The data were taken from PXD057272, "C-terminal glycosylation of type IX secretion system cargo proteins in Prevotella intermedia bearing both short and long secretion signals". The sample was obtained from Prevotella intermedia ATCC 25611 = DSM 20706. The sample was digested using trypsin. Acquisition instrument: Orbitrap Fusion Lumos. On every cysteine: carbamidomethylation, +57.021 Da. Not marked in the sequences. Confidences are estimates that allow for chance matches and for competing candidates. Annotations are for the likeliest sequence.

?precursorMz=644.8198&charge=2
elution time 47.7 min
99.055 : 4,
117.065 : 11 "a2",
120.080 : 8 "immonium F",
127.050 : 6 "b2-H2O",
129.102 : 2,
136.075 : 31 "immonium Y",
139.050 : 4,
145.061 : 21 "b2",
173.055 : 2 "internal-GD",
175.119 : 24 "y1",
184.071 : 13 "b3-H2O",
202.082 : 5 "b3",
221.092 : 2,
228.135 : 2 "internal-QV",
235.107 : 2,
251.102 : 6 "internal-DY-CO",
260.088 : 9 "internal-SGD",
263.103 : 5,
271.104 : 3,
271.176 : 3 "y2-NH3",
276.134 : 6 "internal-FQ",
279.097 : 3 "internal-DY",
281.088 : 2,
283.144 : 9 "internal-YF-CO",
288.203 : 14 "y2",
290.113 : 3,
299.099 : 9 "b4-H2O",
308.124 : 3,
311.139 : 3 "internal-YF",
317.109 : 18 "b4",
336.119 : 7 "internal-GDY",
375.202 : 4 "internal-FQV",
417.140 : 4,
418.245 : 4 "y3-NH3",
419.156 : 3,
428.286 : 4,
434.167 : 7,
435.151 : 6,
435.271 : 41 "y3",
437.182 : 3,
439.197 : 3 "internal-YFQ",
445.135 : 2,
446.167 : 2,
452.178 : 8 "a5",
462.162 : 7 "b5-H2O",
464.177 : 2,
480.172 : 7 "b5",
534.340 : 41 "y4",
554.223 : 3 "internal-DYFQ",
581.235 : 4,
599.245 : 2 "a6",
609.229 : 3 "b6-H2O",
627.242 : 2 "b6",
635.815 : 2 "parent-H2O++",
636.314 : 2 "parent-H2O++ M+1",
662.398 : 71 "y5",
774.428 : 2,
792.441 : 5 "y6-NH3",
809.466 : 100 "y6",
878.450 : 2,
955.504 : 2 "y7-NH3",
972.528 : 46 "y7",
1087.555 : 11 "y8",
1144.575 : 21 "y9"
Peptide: GSGDYFQVFLR
Confidence: firm
Calculated mass: 1287.6248 Da; Share of listed intensity explained: 90%; Observed mass: 1287.625 Da; Order not shown by the fragments: G1-S2